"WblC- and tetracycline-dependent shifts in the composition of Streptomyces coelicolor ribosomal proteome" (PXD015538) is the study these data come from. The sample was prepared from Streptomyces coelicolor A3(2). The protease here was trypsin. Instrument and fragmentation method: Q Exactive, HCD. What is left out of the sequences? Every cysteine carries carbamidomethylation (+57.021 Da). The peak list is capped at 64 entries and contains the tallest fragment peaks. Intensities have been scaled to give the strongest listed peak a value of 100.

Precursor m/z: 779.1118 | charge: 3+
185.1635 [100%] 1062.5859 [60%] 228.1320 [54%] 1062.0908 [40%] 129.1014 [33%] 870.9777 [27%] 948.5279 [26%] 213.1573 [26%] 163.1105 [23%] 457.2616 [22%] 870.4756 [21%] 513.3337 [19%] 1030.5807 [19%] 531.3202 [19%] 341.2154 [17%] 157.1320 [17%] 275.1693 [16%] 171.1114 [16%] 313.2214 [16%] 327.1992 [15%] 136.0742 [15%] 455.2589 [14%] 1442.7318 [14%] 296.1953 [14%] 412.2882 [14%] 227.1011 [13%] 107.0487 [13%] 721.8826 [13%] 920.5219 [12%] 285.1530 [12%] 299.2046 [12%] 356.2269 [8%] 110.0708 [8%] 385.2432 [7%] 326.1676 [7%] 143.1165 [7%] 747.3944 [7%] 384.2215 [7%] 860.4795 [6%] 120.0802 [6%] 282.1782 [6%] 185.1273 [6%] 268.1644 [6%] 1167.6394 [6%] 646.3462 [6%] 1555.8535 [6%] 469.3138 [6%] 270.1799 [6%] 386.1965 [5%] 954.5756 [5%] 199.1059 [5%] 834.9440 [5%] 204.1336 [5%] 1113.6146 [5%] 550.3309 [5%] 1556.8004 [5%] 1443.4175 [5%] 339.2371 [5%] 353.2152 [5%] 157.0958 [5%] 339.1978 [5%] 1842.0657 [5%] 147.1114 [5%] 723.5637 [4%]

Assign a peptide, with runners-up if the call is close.
#1 VLGGLGVAIISTSHGLLTDKQAGK (prob. 0.99)

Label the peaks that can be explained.
| m/z | ion |
|---|---|
| 185.1635 | a2+ |
| 1062.5859 | y22++ isotope |
| 228.1320 | internal-LGG |
| 1062.0908 | y22++ |
| 129.1014 | y1-H2O+ |
| 870.9777 | y17++ isotope |
| 948.5279 | y19++ |
| 213.1573 | b2+ |
| 870.4756 | y17++ |
| 1030.5807 | y10+ |
| 531.3202 | y5+ |
| 341.2154 | internal-LGGL |
| 275.1693 | y3+ |
| 327.1992 | b4+ |
| 1442.7318 | y14+ |
| 721.8826 | y14++ |
| 285.1530 | internal-GGLG |
| 299.2046 | a4+ |
| 110.0708 | imm H |
| 385.2432 | internal-AIIS |
| 747.3944 | y7+ |
| 860.4795 | y8+ |
| 1167.6394 | y11+ |
| 646.3462 | y6+ |
| 1555.8535 | y15+ |
| 270.1799 | b3+ |
| 386.1965 | y4-NH3+ |
| 204.1336 | y2+ |
| 147.1114 | y1+ |

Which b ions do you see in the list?
b2, b3 and b4.

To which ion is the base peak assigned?
It is a2+ at m/z 185.1635: the first 2 residues (VL), charge 1+, minus CO.